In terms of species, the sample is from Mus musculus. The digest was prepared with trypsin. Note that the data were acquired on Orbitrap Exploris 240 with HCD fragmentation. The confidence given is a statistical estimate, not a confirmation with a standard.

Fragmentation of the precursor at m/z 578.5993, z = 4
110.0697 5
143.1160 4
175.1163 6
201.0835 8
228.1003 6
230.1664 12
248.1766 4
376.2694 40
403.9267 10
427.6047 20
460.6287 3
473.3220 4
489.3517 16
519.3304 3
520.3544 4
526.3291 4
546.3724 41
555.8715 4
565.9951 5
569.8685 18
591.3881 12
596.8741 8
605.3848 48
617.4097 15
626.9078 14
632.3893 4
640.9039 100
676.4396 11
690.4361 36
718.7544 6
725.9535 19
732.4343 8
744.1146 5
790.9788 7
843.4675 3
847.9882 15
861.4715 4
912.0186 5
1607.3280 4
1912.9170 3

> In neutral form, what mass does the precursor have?
2310.368 Da, found by subtracting 1.00728 from the m/z and multiplying the difference by 4.

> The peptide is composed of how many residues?
A total of 17 residues.

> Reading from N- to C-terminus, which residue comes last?
K, lysine.

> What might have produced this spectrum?
(tmt)-RK(tmt)APGVAAAVAEDAGLK(tmt) - high

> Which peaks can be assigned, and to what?
  376.2694 y1
  489.3517 y2
  546.3724 y3
  617.4097 y4
  732.4343 y5
  861.4715 y6
  569.8685 b7^2+
  605.3848 b8^2+
  403.9267 b8^3+
  640.9039 b9^2+
  427.6047 b9^3+
  690.4361 b10^2+
  460.6287 b10^3+
  725.9535 b11^2+
  847.9882 b13^2+
  912.0186 b15^2+
  843.4675 y6-18
  596.8741 b8-17^2+
  632.3893 b9-17^2+
  201.0835 internal AE
  230.1664 cleaved tag